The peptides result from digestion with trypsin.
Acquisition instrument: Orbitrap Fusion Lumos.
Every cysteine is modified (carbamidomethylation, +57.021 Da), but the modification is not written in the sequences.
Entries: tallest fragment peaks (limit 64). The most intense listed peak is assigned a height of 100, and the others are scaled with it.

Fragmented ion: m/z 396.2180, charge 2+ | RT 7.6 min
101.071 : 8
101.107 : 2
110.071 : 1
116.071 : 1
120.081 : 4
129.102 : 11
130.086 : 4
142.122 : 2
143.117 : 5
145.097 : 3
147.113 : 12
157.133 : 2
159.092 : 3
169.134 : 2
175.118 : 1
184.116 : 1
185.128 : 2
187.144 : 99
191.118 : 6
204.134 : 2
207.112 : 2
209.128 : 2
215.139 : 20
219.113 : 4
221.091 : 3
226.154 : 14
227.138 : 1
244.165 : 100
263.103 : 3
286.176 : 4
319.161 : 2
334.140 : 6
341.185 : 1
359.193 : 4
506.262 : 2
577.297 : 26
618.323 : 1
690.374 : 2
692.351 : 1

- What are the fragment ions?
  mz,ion
147.11,y1
244.17,y2
359.19,y3
506.26,y4
577.30,y5
215.14,b2
286.18,b3
129.10,y1-H2O
130.09,y1-NH3
226.15,y2-H2O
227.14,y2-NH3
341.19,y3-H2O
187.14,a2
157.13,internal LA-CO
185.13,internal LA
191.12,internal AF-CO
219.11,internal AF
263.10,internal FD
334.14,internal AFD
101.11,immonium K
120.08,immonium F

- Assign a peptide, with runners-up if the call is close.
  TLAFDPK
Probability: 0.99